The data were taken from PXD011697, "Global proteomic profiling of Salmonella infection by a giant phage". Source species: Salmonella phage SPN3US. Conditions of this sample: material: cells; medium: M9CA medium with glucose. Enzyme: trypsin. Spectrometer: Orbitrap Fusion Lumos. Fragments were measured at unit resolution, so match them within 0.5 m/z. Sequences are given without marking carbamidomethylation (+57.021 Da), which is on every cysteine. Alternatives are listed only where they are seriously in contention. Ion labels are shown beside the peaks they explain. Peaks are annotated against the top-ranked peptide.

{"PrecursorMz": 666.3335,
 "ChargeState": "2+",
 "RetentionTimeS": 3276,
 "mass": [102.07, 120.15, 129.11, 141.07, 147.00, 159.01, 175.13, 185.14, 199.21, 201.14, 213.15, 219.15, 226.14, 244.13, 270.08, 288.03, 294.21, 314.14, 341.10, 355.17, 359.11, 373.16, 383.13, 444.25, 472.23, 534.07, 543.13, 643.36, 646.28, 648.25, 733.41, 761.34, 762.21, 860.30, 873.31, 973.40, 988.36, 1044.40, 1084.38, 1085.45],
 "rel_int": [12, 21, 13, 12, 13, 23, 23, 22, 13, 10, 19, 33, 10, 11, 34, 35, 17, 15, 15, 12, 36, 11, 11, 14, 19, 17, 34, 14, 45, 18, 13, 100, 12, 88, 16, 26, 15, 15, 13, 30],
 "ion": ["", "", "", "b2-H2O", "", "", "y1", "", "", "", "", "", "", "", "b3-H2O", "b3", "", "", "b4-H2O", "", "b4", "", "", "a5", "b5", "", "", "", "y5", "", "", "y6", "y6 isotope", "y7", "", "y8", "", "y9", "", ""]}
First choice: ASEALVN[Deamidated]GWVER (99%)
Modified residues: deamidation on N7
Theoretical neutral mass: 1330.6517 Da
Precursor error: +0.5 ppm
Explained intensity: 52%
Bonds covered: 6 of 11
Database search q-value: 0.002
Protein: Uncharacterized protein (SPN3US_0114, G5DEK7)
Observed mass: 1330.652 Da
Order not fixed by the main ion series: A1-E3, G8-E11